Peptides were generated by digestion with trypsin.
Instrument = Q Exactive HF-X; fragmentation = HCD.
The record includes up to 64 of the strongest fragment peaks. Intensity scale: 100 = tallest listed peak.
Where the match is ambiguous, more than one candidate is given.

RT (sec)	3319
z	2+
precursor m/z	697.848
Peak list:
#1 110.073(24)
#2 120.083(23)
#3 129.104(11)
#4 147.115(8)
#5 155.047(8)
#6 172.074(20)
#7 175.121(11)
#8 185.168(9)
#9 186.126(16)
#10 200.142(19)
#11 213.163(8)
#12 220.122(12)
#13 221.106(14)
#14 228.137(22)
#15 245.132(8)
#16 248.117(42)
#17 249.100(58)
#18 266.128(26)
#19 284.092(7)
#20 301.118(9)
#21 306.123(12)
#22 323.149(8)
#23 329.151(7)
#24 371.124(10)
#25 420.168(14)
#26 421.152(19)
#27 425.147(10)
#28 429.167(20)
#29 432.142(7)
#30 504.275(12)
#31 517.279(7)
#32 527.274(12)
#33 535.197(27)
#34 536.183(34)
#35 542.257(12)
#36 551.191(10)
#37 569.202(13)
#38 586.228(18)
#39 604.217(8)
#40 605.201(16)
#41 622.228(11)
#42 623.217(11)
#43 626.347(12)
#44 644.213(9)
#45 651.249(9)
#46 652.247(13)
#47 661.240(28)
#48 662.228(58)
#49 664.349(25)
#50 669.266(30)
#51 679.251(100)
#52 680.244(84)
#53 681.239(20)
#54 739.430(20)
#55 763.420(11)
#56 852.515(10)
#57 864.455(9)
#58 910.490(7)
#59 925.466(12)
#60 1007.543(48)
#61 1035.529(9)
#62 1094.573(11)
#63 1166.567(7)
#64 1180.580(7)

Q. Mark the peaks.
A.
y1 175.121
y4 517.279
y5 664.349
y6 763.420
y7 910.490
y8 1007.543
y8 2+ 504.275
y9 1094.573
b2 172.074
b3 301.118
b2-NH3 155.047
b3-NH3 284.092
b4-NH3 371.124
immonium F 120.083

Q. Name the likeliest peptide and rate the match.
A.
* GNESPFVFLNDR | confident, 99%